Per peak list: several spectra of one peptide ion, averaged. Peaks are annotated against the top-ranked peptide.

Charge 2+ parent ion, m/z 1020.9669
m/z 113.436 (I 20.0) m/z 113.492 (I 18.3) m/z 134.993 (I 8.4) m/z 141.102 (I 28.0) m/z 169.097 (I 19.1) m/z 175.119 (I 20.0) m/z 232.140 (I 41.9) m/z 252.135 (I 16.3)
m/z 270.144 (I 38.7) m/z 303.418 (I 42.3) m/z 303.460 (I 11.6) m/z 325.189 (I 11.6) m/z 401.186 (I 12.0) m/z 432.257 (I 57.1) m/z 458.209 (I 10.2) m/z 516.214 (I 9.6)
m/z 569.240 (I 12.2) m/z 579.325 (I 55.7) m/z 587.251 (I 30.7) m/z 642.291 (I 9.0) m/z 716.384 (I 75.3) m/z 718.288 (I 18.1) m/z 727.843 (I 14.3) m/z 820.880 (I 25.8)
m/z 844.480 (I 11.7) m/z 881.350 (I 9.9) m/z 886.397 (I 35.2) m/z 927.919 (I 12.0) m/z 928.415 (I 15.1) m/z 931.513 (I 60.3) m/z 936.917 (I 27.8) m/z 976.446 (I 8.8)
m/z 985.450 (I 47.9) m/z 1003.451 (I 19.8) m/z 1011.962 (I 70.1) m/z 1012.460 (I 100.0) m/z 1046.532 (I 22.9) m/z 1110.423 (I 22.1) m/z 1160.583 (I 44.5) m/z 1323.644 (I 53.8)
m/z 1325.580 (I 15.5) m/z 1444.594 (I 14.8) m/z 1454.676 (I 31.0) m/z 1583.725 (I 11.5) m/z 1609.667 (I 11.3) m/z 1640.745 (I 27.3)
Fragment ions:
- y(1), 175.119
- y(2), 232.140
- y(4), 432.257
- y(5), 579.325
- y(6), 716.384
- y(7), 844.480
- y(8), 931.513
- y(9), 1046.532
- y(10), 1160.583
- y(11), 1323.644
- y(12), 1454.676
- y(12) 2+, 727.843
- y(13), 1583.725
- y(14), 1640.745
- y(14) 2+, 820.880
- y(15) 2+, 886.397
- y(16) 2+, 936.917
- y(17) 2+, 985.450
- b(2), 169.097
- b(3), 270.144
- b(4), 401.186
- b(5), 458.209
- b(6), 587.251
- b(7), 718.288
- b(8), 881.350
- b(10), 1110.423
- b(14), 1609.667
- y(16)-H2O 2+, 927.919
- y(16)-NH3 2+, 928.415
- y(17)-H2O 2+, 976.446
- b(3)-H2O, 252.135
- b(6)-H2O, 569.240
- b(13)-H2O, 1444.594
- a(2), 141.102
- prec-H2O 2+, 1011.962
- prec-NH3 2+, 1012.460
- internal PTMGE, 516.214
Ranked matches:
1. APTMGEMYNDSKHFSIGR (99%)
Modified residues: none | Elemental formula: C87H133N25O28S2 | Share of listed intensity explained: 88% | Bond coverage: 16 of 17

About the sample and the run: Organism: Escherichia coli. The experiment used HCD for fragmentation.